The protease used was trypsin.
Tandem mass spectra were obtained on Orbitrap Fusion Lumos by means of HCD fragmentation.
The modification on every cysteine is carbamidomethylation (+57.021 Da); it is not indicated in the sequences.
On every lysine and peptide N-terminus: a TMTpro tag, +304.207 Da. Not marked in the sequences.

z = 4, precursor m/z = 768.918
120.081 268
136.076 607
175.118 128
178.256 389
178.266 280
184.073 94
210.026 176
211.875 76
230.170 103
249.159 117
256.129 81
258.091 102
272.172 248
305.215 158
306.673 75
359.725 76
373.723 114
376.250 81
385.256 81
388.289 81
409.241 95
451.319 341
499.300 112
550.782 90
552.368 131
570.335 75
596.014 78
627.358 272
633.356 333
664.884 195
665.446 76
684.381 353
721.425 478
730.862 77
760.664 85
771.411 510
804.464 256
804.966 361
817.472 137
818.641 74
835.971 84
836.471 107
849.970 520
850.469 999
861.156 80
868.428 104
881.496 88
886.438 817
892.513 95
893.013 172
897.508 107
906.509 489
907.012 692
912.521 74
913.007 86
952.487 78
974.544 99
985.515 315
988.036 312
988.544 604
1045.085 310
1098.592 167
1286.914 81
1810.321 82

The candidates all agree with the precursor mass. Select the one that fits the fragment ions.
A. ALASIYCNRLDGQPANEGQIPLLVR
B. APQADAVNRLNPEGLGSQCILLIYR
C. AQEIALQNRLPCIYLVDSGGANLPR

Option C, AQEIALQNRLPCIYLVDSGGANLPR. Matching the b and y ions to the spectrum gives 2 for A, 2 for B and 19 for C.

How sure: fairly confident, 90%
Matched peaks:
136.076 imm Y
175.118 y1
258.091 internal-PC
272.172 y2
305.215 intact tag
376.250 b1
385.256 y3
499.300 y4
570.335 y5
627.358 y6
633.356 b3
664.884 b9^2
684.381 y7
721.425 b10^2
771.411 y8
817.472 b5
849.970 b12^2
850.469 b12^2 M+1
868.428 y9-H2O
886.438 y9
897.508 b13-H2O^2
906.509 b13^2
907.012 b13^2 M+1
985.515 y10
988.036 b14^2
988.544 b14^2 M+1
1098.592 y11